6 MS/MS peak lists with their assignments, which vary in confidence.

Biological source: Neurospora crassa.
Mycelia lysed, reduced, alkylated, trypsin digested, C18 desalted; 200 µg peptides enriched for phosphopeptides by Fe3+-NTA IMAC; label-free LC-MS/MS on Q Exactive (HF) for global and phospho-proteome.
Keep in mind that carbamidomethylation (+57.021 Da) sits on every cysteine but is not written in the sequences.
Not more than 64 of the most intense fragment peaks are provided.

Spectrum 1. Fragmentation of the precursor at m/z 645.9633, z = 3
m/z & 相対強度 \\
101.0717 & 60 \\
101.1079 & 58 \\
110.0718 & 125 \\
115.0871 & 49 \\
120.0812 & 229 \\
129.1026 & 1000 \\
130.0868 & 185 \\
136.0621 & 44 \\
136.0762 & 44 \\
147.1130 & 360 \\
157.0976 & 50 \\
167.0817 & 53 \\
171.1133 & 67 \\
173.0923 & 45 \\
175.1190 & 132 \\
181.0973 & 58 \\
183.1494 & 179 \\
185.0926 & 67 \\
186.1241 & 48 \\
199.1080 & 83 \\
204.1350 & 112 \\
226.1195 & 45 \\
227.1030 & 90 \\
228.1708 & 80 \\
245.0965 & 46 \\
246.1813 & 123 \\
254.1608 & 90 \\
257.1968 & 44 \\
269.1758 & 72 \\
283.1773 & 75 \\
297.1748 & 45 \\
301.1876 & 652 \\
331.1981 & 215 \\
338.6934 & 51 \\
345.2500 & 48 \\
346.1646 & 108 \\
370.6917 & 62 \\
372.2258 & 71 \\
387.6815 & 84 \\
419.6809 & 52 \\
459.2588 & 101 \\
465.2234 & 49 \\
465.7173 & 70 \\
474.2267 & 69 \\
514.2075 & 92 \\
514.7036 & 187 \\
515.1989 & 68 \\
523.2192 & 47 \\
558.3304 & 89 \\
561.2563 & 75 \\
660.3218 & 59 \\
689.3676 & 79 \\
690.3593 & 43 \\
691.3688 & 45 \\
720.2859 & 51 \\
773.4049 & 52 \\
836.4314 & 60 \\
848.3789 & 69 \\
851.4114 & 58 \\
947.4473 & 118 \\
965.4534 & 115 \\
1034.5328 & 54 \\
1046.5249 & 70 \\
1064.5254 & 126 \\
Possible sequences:
1. KKSS(+79.97)PM(+15.99)M(+15.99)PTFMVSAPGK 70%
2. KKS(+79.97)SPM(+15.99)M(+15.99)PTFMVSAPGK 25%
Peak labels (best match): 147.1130 y1; 204.1350 y2; 301.1876 y3; 372.2258 y4; 459.2588 y5; 558.3304 y6; 689.3676 y7; 836.4314 y8; 1034.5328 y10; 257.1968 b2; 129.1026 b2²⁺; 130.0868 y1-NH3; 186.1241 y2-H2O; 283.1773 y3-H2O; 101.1079 a1; 171.1133 internal PT-CO; 181.0973 internal PT-H2O; 199.1080 internal PT; 226.1195 internal APG; 245.0965 internal PM(+15.99); 465.2234 internal FMVS; 120.0812 F immonium; 690.3593 y7+i

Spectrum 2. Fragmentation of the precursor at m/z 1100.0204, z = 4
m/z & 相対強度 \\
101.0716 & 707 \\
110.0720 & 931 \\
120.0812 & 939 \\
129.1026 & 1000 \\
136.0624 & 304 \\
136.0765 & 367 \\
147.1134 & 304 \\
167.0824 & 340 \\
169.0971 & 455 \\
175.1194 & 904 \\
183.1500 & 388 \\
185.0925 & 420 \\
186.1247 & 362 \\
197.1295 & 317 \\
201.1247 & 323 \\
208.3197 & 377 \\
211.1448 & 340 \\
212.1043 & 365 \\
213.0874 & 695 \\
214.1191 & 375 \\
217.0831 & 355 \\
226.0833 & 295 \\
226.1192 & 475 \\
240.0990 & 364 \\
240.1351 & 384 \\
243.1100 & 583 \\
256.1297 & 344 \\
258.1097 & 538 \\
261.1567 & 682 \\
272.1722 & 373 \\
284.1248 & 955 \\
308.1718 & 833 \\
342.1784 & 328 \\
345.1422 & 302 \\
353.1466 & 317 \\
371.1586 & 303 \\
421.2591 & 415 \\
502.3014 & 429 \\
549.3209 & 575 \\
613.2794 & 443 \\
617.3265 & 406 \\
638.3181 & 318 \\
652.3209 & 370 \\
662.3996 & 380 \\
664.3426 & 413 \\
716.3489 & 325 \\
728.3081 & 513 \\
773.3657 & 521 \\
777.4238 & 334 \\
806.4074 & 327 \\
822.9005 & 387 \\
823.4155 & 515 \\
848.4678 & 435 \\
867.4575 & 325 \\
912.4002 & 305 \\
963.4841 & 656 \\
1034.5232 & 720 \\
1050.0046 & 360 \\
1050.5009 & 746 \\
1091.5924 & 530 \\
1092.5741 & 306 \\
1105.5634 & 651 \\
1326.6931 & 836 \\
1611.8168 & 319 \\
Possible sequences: not identified

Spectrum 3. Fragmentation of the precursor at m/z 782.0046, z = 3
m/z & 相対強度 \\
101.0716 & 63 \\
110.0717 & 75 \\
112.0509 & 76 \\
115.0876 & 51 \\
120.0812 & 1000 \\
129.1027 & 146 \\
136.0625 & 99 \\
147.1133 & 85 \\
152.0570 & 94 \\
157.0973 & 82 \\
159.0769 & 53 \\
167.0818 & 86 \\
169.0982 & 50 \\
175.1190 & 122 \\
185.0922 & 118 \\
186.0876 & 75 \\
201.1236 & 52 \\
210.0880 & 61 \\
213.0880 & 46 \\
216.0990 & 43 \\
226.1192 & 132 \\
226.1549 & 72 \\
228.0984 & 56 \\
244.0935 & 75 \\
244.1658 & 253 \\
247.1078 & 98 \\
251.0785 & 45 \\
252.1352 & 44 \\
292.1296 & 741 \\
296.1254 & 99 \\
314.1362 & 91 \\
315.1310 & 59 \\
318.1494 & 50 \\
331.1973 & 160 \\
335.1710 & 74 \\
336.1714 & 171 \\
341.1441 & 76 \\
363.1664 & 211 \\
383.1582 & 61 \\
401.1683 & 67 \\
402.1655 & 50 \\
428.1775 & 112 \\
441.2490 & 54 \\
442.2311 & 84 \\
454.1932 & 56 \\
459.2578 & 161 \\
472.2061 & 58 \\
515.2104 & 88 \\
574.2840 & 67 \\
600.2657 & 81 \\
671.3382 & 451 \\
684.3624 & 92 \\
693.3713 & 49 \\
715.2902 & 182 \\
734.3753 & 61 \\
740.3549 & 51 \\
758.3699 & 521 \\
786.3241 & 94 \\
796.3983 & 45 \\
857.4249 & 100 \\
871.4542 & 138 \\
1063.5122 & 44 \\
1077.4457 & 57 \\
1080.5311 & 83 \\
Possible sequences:
1. SGFAPSESAQDAS(+79.97)SALSPDQSPK 50%
2. SGFAPSESAQDASS(+79.97)ALSPDQSPK 40%
Peak labels (best match): 147.1133 y1; 244.1658 y2; 331.1973 y3; 459.2578 y4; 574.2840 y5; 671.3382 y6; 336.1714 y6²⁺; 758.3699 y7; 871.4542 y8; 292.1296 b3; 363.1664 b4; 1077.4457 b11; 129.1027 y1-H2O; 226.1549 y2-H2O; 157.0973 y3-H2O²⁺; 441.2490 y4-H2O; 442.2311 y4-NH3; 740.3549 y7-H2O; 335.1710 a4; 159.0769 internal SA; 167.0818 internal PS-H2O; 169.0982 internal AP; 185.0922 internal PS; 201.1236 internal LS; 213.0880 internal PD; 216.0990 internal QS; 244.0935 internal QD; 296.1254 internal PSE-H2O; 314.1362 internal PSE; 315.1310 internal AQD; 341.1441 internal PDQ; 401.1683 internal PSES; 402.1655 internal SAQD; 428.1775 internal SPDQ; 472.2061 internal PSESA; 600.2657 internal PSESAQ; 101.0716 Q immonium; 120.0812 F immonium

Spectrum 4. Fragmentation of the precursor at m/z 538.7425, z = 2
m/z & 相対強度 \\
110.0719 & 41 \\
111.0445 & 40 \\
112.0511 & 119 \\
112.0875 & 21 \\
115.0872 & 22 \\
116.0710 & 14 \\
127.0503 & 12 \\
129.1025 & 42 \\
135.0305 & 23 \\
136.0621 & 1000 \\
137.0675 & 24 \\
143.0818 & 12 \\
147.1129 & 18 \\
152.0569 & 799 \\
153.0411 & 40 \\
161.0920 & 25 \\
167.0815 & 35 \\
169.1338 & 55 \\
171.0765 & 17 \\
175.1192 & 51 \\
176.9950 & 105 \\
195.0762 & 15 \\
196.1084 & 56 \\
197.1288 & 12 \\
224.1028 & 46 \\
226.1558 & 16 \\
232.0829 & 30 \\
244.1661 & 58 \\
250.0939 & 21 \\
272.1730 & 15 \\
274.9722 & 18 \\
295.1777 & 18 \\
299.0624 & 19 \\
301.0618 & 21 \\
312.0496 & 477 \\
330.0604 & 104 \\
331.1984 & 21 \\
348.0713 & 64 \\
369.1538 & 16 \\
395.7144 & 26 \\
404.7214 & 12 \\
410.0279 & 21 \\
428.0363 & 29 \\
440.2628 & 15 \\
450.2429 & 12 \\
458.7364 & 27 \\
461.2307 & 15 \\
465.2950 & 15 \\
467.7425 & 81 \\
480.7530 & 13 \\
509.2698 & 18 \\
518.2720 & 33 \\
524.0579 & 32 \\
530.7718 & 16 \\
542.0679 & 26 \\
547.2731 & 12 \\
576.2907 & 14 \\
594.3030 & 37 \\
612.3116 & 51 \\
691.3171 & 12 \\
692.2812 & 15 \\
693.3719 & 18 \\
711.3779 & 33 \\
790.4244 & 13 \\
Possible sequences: not identified

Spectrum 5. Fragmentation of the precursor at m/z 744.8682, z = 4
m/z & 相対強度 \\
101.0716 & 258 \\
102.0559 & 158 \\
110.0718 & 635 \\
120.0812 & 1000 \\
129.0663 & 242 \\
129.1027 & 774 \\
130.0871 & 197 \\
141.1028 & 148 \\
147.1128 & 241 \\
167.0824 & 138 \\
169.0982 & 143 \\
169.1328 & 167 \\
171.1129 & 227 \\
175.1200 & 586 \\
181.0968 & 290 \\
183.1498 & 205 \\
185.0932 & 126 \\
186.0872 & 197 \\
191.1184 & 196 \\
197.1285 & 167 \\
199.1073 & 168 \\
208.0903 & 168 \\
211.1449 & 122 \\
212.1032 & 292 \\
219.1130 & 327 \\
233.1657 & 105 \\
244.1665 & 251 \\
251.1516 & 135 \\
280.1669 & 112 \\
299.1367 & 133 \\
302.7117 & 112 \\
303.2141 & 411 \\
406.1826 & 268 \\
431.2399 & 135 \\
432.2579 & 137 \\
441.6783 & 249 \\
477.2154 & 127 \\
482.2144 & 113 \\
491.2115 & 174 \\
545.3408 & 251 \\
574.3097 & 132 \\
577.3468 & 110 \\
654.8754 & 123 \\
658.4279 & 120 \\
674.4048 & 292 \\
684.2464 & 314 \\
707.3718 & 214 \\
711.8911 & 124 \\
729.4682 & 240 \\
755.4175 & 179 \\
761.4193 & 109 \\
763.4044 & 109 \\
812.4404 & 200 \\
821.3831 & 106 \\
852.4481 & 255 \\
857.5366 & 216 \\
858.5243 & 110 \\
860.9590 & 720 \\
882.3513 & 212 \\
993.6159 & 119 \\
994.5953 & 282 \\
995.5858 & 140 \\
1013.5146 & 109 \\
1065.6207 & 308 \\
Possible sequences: unassigned

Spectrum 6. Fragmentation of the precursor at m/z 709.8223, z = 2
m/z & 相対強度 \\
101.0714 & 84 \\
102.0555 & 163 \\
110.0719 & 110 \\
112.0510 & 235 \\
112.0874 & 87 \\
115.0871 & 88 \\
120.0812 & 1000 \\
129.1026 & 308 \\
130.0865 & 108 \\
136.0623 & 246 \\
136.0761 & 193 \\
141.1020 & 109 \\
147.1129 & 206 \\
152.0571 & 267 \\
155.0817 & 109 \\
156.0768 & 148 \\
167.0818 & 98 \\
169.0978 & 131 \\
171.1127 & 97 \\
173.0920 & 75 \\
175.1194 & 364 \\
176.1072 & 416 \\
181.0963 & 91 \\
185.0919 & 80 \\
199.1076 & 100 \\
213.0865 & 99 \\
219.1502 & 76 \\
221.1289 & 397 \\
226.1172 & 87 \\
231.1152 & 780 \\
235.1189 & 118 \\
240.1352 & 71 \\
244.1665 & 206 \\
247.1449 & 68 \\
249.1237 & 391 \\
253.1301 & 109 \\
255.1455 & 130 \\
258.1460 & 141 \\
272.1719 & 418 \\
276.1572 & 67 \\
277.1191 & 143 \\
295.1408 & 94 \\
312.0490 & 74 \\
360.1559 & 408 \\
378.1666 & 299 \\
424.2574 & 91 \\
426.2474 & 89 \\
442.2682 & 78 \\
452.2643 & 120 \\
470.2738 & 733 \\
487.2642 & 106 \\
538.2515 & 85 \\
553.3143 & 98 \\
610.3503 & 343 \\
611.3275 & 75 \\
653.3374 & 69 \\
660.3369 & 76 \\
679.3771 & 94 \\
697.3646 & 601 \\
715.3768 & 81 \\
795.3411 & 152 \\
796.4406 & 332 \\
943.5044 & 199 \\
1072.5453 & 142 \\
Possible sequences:
1. FTEFVSGT(+79.97)PTPR 90%
2. FTEFVSGTPT(+79.97)PR 5%
PTMs: phosphorylation on T8 | Formula: C61H92N15O22P | Monoisotopic mass: 1417.6279 Da | Residues whose order the peaks leave open: F1-T2, F4-V5, S6-T8, P9-T10
Peak labels (best match): 175.1194 y1; 272.1719 y2; 470.2738 y4; 795.3411 y7; 249.1237 b2; 378.1666 b3; 255.1455 y2-NH3; 452.2643 y4-H2O; 553.3143 y5-H3PO4; 697.3646 y7-H3PO4; 943.5044 y9-H3PO4; 1072.5453 y10-H3PO4; 231.1152 b2-H2O; 360.1559 b3-H2O; 221.1289 a2; 171.1127 internal PT-CO; 181.0963 internal PT-H2O; 199.1076 internal PT; 219.1502 internal FV-CO; 247.1449 internal FV; 277.1191 internal EF; 102.0555 E immonium; 112.0874 R-NH3 immonium; 120.0812 F immonium